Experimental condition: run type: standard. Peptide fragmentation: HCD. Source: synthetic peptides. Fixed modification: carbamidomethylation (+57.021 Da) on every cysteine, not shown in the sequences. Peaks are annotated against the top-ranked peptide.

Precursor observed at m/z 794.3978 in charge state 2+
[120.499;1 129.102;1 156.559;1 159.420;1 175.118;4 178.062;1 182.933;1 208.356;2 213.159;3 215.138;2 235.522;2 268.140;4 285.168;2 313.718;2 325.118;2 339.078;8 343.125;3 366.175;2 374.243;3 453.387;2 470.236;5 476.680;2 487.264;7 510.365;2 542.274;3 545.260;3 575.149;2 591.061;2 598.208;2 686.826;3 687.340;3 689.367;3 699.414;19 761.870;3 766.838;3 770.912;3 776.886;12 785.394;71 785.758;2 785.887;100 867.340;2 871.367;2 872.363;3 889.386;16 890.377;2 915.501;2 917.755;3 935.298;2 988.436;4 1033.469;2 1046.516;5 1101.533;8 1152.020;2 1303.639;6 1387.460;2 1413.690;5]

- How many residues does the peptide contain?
  Peptide length = 14 residues.

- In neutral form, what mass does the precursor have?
  The neutral mass is 1586.781 Da, from (m/z − 1.00728) × 2.

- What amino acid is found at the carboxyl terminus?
  The residue is arginine (R).

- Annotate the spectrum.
  175.118 y1+ | 213.159 internal VL | 268.140 b2-NH3+ | 285.168 b2+ | 470.236 y4-NH3+ | 487.264 y4+ | 542.274 b5+ | 699.414 y6+ | 785.394 precursor-H2O++ | 785.887 precursor-NH3++ | 871.367 b8-H2O+ | 872.363 b8-NH3+ | 889.386 b8+ | 915.501 y8+ | 988.436 b9+ | 1046.516 y9+ | 1101.533 b10+ | 1303.639 y12+ | 1413.690 b13+

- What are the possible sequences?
  1) QRAGEMTDVLPSQR 99%

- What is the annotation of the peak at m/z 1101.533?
  m/z 1101.533 is labelled b10+, which refers to the first 10 residues (QRAGEMTDVL), charge 1+.